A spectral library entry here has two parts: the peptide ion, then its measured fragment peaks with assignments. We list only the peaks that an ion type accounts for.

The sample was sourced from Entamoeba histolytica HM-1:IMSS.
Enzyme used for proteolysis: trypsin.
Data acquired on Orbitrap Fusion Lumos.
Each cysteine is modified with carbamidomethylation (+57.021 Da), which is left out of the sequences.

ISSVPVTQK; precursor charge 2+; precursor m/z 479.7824
{845.471, 40} = y8
{758.438, 29} = y7
{572.339, 100} = y5
{376.219, 31} = y3
{270.145, 28} = b3-H2O
{201.123, 81} = b2
{183.113, 35} = b2-H2O
{173.128, 34} = a2
{147.113, 87} = y1
{130.086, 49} = y1-NH3
{129.102, 86} = y1-H2O
Match confidence: 0.99

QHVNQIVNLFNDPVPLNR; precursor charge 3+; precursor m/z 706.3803
{1071.557, 16} = y9
{1046.573, 12} = b9
{933.491, 17} = b8
{924.490, 30} = y8
{916.466, 10} = b8-NH3
{819.451, 10} = b7
{810.445, 16} = y7
{720.378, 21} = b6
{703.351, 11} = b6-NH3
{695.419, 100} = y6
{607.295, 22} = b5
{590.268, 14} = b5-NH3
{515.282, 7} = b9-NH3 2+
{499.299, 58} = y4
{482.272, 9} = y4-NH3
{410.228, 6} = b7 2+
{407.266, 14} = PVPL internal
{304.152, 6} = b5 2+
{250.153, 8} = y4 2+
{214.119, 10} = VN internal
{197.129, 9} = PV internal
{175.119, 18} = y1
{169.134, 13} = PV-CO internal
Match confidence: 0.99

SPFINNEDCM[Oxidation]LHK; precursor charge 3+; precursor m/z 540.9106
{1176.474, 22} = y9
{1112.479, 21} = y9-CH4SO
{1062.432, 13} = y8
{948.388, 15} = y7
{930.381, 11} = y7-H2O
{819.349, 32} = y6
{755.351, 21} = y6-CH4SO
{704.321, 30} = y5
{673.330, 10} = b6
{640.325, 17} = y5-CH4SO
{588.743, 18} = y9 2+
{580.229, 16} = y9-NH3 2+
{531.717, 12} = y8 2+
{397.256, 12} = y3
{332.161, 31} = b3
{284.172, 33} = y2
{266.162, 15} = y2-H2O
{261.159, 15} = FI internal
{251.150, 12} = LH internal
{245.129, 29} = PF internal
{233.165, 62} = FI-CO internal
{229.094, 12} = NN internal
{228.135, 16} = IN internal
{217.134, 32} = PF-CO internal
{185.092, 58} = b2
{157.097, 100} = a2
Match confidence: 0.99

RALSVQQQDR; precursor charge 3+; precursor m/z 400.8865
{674.320, 24} = y5
{657.296, 67} = y5-NH3
{655.384, 25} = b6
{546.264, 67} = y4
{527.331, 66} = b5
{499.337, 39} = a5
{428.263, 96} = b4
{418.204, 35} = y3
{410.251, 35} = b4-H2O
{290.147, 32} = y2
{175.119, 100} = y1
Match confidence: 0.99

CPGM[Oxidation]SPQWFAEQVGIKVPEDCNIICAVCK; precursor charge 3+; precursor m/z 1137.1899
{1875.913, 9} = y16
{1705.800, 17} = y14
{1577.714, 22} = y13
{1478.643, 100} = y12
{1475.206, 16} = y25 2+ 13C
{1474.710, 8} = y25 2+
{1431.695, 29} = y24 2+ 13C
{1431.196, 14} = y24 2+
{1318.627, 8} = y22 2+
{1307.513, 7} = b11
{1252.549, 7} = y10
{1178.475, 9} = b10
{1107.430, 11} = b9
{966.459, 12} = b17 2+
{960.365, 12} = b8
{774.288, 10} = b7
{750.364, 15} = y6
{739.824, 9} = y12 2+
{729.287, 11} = PEDCNI internal
{637.280, 29} = y5
{549.180, 22} = b5
{531.169, 8} = b5-H2O
{477.250, 10} = y4
{462.148, 20} = b4
{406.212, 11} = y3
{398.275, 9} = VGIK internal
{389.182, 27} = y3-NH3
{315.112, 27} = b3
{307.143, 43} = y2
{258.091, 7} = b2
Match confidence: 0.98